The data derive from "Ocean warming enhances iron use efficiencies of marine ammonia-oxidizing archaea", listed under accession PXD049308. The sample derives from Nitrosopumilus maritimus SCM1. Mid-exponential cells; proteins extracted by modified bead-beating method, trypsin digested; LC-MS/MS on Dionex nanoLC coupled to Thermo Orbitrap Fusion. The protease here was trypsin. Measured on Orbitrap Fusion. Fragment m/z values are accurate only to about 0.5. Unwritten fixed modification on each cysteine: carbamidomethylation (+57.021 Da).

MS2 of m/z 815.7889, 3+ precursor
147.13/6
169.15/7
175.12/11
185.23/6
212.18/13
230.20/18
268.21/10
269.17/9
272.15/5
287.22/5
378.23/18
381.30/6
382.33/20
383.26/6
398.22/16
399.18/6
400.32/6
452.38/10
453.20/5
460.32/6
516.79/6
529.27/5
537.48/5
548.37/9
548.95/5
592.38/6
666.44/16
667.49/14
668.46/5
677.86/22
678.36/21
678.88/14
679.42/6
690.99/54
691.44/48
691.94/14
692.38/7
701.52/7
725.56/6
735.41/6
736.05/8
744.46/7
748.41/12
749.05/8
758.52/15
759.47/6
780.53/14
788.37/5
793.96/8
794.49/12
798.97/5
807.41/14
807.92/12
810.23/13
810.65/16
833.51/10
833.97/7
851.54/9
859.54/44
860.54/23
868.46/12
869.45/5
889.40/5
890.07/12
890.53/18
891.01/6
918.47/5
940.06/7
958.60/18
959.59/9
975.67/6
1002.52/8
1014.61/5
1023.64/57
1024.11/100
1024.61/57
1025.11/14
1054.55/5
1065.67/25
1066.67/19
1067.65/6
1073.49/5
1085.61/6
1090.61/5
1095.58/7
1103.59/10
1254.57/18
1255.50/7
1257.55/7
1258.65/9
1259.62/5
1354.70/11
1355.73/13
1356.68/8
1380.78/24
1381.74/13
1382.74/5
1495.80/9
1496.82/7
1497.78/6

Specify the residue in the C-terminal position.
Arginine, i.e. R.

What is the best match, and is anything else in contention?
{"LGTKPAVLAVDPTSHVTGGAILGDR": "99%"}

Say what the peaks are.
175.12 is y1, 287.22 is y5++, 382.33 is b4-H2O, 400.32 is b4, 460.32 is y4, 548.37 is y11++, 690.99 is y14++, 701.52 is y7, 744.46 is b15++, 748.41 is y15++, 758.52 is y8, 759.47 is y8 M+1, 780.53 is b8, 793.96 is b16++, 810.23 is precursor-H2O+++, 833.51 is y17++ or b9-H2O, 851.54 is b9, 859.54 is y9, 860.54 is y9 M+1, 890.07 is y18++, 958.60 is y10, 959.59 is y10 M+1, 1014.61 is y21-H2O++, 1023.64 is y21++, 1065.67 is b11, 1066.67 is b11 M+1, 1095.58 is y11, 1380.78 is y14, 1381.74 is y14 M+1, 1495.80 is y15, 1496.82 is y15 M+1

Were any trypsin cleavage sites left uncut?
It has none.

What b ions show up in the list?
b4, b8, b9, b11, b15 and b16.

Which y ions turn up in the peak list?
y1, y4, y5, y7, y8, y9, y10, y11, y14, y15, y18 and y21.